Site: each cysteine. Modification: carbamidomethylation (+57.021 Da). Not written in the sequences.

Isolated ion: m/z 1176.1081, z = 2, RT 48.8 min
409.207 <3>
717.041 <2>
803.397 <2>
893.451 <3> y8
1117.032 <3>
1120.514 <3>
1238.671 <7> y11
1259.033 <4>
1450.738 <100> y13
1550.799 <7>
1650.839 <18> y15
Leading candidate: LDFPDLTVPDFVVGCSIISTR (tentative, 60%) or something unlisted (tentative, 40%)

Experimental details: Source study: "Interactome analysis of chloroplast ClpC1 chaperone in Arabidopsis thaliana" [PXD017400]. Biological source: Arabidopsis thaliana. Sample conditions: material: rosette leaf, StrepTactin affinity eluate. The protein sample was treated with trypsin for digestion. Instrument used: Q Exactive.